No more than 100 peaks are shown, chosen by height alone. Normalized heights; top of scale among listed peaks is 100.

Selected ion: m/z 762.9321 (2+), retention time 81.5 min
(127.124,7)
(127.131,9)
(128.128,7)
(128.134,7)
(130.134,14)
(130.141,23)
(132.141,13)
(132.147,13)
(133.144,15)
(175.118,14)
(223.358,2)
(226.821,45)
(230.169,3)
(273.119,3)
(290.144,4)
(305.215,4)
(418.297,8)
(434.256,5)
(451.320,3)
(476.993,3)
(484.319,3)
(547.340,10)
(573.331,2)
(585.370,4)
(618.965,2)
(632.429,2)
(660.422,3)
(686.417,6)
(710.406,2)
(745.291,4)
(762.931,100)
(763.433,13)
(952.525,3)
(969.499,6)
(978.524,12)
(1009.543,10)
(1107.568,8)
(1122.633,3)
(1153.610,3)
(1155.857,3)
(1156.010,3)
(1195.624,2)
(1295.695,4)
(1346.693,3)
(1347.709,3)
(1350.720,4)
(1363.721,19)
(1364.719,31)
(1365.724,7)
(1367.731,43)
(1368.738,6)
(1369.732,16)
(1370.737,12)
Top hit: (tmtpro)-LEYELGIIDR
Assignment confidence: firm, 99%
PTMs: a TMTpro tag on the N-terminus
Elemental formula: C63[13C]7H114N14[15N]2O21
Calculated mass: 1523.8520 Da
Mass error: -1.5 ppm
Bond coverage: 9 of 9
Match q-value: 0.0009
Neutral mass: 1523.850 Da
Assignments: 127.12 tag reporter | 127.13 tag reporter | 128.13 tag reporter | 128.13 tag reporter | 130.13 tag reporter | 130.14 tag reporter | 132.14 tag reporter | 132.15 tag reporter | 133.14 tag reporter | 175.12 y1 | 273.12 y2-NH3 | 290.14 y2 | 305.22 tag ion | 418.30 b1 | 547.34 b2 | 573.33 y5 | 686.42 y6 | 710.41 b3 | 762.93 parent²⁺ | 763.43 parent²⁺+i | 952.53 b5 | 978.52 y8 | 1009.54 b6 | 1107.57 y9 | 1122.63 b7

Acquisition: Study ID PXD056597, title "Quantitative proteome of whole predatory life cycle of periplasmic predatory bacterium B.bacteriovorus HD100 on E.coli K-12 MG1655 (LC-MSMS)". Material from Bdellovibrio bacteriovorus HD100 was analysed. Sample details: strain: HD100 and K-12 MG1655; material: cell pellet; genotype: wild type; medium: Ca/HEPES buffer. Peptides were produced with trypsin as the protease. The experiment used Orbitrap Fusion Lumos as its mass spectrometer.